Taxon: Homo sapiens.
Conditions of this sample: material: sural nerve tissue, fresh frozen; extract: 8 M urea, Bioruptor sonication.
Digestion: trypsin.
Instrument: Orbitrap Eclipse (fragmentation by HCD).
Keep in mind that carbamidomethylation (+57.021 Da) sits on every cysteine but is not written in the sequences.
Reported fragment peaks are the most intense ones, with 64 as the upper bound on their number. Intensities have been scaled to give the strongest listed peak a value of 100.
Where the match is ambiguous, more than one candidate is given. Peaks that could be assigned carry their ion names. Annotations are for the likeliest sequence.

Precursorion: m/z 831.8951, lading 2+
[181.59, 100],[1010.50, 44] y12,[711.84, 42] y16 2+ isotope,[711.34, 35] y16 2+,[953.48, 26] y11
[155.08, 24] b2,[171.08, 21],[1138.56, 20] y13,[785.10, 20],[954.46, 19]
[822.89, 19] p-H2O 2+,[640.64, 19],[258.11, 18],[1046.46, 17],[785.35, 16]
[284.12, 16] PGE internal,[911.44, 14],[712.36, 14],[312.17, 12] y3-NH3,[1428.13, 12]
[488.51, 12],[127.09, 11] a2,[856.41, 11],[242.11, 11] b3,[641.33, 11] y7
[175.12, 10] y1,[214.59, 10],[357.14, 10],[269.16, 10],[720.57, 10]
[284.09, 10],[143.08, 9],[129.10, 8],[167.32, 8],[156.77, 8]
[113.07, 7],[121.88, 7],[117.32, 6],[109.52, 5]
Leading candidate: PGSPGEQGPSGASGPAGPR (very likely)
Calculated mass: 1661.7758 Da; Bonds covered: 7 of 18; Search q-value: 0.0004; From protein: Collagen alpha-1(I) chain (COL1A1, P02452); Protein's organism: Homo sapiens; Peptide ends: one end was not made by the enzyme; Residues the ladder does not order: P1-G2, P4-E6, P9-A12, S13-P18